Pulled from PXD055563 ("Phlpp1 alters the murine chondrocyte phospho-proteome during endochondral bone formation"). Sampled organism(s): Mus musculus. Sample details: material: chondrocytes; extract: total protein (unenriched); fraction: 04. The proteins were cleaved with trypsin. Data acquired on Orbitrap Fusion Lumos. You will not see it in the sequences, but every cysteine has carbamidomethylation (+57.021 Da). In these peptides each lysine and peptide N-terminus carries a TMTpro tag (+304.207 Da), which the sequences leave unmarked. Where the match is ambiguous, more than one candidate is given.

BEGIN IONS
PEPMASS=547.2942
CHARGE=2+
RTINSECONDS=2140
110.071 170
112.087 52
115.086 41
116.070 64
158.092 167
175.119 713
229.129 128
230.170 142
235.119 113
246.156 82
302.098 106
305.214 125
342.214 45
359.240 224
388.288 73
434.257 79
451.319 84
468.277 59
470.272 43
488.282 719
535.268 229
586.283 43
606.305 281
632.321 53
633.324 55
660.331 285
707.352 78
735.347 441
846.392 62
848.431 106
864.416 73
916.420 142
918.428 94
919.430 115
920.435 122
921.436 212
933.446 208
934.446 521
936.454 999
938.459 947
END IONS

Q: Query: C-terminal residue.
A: It is arginine (R).

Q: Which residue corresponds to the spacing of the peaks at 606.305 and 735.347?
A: The gap comes to 129.042. The residue that fits is glutamate (E), residue mass 129.043.

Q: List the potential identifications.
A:
1) EGDELAR - almost certain, 99%

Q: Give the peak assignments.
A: y1 +R 175.119, y2 +A 246.156, y3 +L 359.240, y4 +E 488.282, y6 +GD 660.331, b1 +E 434.257, b3 +GD 606.305, b4 +E 735.347, b5 +L 848.431, y1-NH3 158.092, y2-NH3 229.129, y3-NH3 342.214, y4-H2O 470.272, y5-NH3 586.283, a4 707.352, internal GDE 302.098, imm(R-NH3) 112.087, tag ion 305.214